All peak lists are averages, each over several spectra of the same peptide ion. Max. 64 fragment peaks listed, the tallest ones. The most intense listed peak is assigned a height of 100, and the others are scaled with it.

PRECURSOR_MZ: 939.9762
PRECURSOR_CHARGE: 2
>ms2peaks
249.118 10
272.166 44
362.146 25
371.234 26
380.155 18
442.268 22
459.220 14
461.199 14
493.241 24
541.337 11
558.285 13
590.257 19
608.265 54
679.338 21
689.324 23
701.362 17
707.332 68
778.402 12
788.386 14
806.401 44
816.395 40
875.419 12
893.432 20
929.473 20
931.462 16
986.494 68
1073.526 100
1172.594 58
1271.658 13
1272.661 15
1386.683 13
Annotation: 272.166: y2, 371.234: y3, 442.268: y4, 541.337: y5, 701.362: y6, 816.395: y7, 929.473: y8, 986.494: y9, 1073.526: y10, 1172.594: y11, 1271.658: y12, 1386.683: y13, 249.118: b2, 380.155: b3, 493.241: b4, 608.265: b5, 707.332: b6, 806.401: b7, 893.432: b8, 362.146: b3-H2O, 590.257: b5-H2O, 689.324: b6-H2O, 788.386: b7-H2O, 875.419: b8-H2O, 679.338: a6, 778.402: a7, 459.220: MLDV internal, 461.199: TMLD internal, 1272.661: y12 M+1
Peptide call: FTMLDVVSGLDC(cam)VAVPR
Est. probability: 0.99
Other possibilities: none
Order taken from the database: F1-T2, P16-R17

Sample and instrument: Derived from Zea mays. Peptide fragmentation: CID.